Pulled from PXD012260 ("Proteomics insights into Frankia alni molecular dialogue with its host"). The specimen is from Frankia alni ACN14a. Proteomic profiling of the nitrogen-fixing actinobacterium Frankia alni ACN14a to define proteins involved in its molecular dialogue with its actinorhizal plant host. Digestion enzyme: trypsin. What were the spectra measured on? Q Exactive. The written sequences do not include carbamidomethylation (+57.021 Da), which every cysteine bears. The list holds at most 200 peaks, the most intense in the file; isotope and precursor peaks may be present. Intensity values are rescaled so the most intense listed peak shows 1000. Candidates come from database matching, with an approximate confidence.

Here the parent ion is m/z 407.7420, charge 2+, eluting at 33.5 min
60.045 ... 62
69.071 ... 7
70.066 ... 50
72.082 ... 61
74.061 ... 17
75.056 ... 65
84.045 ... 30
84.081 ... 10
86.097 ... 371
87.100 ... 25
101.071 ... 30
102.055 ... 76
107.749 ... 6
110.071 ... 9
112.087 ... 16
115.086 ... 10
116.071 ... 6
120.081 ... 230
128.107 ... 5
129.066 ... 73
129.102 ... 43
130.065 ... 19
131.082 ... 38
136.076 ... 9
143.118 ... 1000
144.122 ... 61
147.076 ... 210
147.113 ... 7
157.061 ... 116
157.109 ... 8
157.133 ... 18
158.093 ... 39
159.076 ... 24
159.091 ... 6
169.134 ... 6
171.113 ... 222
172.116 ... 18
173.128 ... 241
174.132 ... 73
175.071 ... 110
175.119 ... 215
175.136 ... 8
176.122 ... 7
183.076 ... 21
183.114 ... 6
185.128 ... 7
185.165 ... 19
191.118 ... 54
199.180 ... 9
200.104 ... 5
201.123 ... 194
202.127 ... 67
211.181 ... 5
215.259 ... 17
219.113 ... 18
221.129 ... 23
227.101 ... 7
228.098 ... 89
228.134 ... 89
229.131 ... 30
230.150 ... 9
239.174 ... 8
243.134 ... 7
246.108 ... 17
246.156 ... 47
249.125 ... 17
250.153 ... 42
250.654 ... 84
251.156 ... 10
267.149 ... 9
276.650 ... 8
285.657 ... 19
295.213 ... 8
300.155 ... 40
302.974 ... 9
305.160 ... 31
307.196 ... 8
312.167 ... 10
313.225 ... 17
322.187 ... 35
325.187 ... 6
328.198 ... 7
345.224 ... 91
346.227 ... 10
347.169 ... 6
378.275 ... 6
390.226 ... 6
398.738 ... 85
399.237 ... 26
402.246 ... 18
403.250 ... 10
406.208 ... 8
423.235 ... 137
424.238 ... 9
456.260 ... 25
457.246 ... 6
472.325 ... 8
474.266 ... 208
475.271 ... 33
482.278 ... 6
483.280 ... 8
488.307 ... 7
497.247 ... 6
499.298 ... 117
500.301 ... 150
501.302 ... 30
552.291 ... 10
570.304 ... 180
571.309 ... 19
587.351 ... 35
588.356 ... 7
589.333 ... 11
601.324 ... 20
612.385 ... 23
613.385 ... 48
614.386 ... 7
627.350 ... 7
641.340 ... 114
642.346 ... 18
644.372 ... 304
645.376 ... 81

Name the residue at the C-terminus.
Arginine, R.

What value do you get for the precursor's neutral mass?
The calculation (m/z − 1.00728) × 2 returns 813.469 Da.

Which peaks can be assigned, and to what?
a2	143.12
imm. L/I	86.10
y6	644.37
b2	171.11
y1	175.12
y4	474.27
y3	345.22
b3	228.13
precursor-H2O^2+	398.74
y6 isotope	645.38
imm. E	102.06
a2 isotope	144.12
imm. V	72.08
y2	246.16
int(GLE)	300.16
y1-NH3	158.09
y5	587.35
y4 isotope	475.27
imm. E-H2O	84.05
y2-NH3	229.13
precursor-H2O^2+ isotope	399.24
imm. L/I isotope	87.10
y4-H2O	456.26
b2 isotope	172.12
imm. R-NH3	112.09
y3 isotope	346.23
y1-H2O	157.11
y3-NH3	328.20
y1 isotope	176.12
y5 isotope	588.36
int(LE)	243.13
y6-NH3	627.35

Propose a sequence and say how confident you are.
GIGLEVAR
Confidence in the match: 99%

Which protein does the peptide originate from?
3-oxoacyl-[acyl-carrier-protein] reductase (FRAAL3528, Q0RJY9), residues 10 to 17.

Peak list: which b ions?
b2 and b3.

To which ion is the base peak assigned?
m/z 143.118 is identified as a2, representing the first 2 residues (GI), charge 1+, minus CO.